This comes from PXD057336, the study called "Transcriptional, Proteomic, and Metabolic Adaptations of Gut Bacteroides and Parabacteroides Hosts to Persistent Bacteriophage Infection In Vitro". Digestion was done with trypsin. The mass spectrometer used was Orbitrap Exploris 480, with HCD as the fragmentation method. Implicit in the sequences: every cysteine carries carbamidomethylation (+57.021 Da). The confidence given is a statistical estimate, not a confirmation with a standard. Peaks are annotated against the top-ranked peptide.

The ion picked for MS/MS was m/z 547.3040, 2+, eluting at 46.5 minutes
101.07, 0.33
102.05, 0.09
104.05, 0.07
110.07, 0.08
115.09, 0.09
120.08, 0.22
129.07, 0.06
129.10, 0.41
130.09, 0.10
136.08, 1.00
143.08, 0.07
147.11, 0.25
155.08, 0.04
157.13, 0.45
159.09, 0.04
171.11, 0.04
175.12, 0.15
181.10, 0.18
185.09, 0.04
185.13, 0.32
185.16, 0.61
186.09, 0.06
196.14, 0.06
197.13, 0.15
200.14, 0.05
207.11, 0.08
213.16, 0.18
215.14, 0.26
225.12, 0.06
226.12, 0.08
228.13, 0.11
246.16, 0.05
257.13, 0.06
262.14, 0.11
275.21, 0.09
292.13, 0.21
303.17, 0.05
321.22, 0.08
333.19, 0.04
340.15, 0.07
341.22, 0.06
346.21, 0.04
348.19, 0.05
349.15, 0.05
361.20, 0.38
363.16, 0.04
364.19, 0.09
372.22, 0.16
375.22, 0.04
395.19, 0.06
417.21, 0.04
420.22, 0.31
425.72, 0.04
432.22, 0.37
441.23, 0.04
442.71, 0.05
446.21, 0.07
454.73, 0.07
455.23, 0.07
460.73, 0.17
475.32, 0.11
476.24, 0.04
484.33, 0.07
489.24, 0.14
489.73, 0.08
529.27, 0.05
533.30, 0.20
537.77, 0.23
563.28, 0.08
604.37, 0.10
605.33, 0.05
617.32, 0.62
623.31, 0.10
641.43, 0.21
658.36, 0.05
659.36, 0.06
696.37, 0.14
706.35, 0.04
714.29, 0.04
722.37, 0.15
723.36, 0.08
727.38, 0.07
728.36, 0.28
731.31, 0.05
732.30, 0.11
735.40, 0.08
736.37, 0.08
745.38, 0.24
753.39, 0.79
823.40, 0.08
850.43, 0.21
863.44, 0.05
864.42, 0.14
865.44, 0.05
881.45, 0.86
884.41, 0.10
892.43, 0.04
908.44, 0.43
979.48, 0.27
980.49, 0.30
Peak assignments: y1 (175.12) | y2 (246.16) | y3 (333.19) | y4 (420.22) | y5 (533.30) | y6 (696.37) | y7 (753.39) | y8 (881.45) | y8^2 (441.23) | b2 (213.16) | b3 (341.22) | y8-H2O (863.44) | y8-NH3 (864.42) | y8-H2O^2 (432.22) | a2 (185.16) | int QGY (349.15) | int YIS (364.19) | immonium Q (101.07) | immonium Y (136.08)
Suggested sequence: IVQGYISSAR
Probability: 99%
PTMs: none
Chemical formula: C48H80N14O15
Share of listed intensity explained: 35%
Bonds covered: 8 of 9
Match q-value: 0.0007
Measured neutral mass: 1092.593 Da
Likely interfering peptide: LAYQAGNLDK [z=2] - y1 (147.11) | b2 (185.13) | y2 (262.14) | b3 (348.19) | y3 (375.22) | y6 (617.32) | y7 (745.38) | y8 (908.44) | y9 (979.48)